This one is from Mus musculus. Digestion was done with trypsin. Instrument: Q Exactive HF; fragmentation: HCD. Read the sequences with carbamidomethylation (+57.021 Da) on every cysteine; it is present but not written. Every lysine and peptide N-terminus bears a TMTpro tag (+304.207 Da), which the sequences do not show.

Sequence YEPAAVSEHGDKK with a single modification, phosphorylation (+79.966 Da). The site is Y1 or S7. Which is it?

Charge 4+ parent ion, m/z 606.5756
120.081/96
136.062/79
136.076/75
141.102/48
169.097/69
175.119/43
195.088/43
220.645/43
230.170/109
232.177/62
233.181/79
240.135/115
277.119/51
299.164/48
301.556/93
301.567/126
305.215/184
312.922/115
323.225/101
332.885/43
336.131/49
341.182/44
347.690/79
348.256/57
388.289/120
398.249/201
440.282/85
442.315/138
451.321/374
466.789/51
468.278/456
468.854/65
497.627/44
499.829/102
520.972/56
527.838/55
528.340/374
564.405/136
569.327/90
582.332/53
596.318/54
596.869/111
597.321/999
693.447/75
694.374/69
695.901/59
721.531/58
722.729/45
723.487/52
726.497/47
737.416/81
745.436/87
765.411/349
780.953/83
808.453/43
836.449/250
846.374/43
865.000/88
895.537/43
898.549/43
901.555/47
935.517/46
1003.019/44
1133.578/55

With the modification at S7, the peptide reads YEPAAVS(ph)EHGDKK. S7, not Y1, is consistent with b1 at 468.278, b2 at 597.321 and b4 at 765.411.

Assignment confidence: confident, 99%
Ion assignments:
m/z 136.076: Imm-Y
m/z 141.102: internal-PA-CO
m/z 169.097: internal-PA
m/z 195.088: internal-HG
m/z 240.135: internal-PAA
m/z 305.215: whole tag
m/z 398.249: y5³⁺
m/z 440.282: a1
m/z 442.315: y2²⁺
m/z 451.321: y1
m/z 468.278: b1
m/z 499.829: y3²⁺
m/z 528.340: y4²⁺
m/z 569.327: a2
m/z 596.869: y5²⁺
m/z 597.321: b2
m/z 694.374: b3
m/z 695.901: y7-H3PO4²⁺
m/z 737.416: a4
m/z 745.436: y8-H3PO4²⁺
m/z 765.411: b4
m/z 780.953: y9-H3PO4²⁺
m/z 808.453: a5
m/z 836.449: b5
m/z 865.000: y11-H3PO4²⁺
m/z 935.517: b6
m/z 1133.578: b8-H3PO4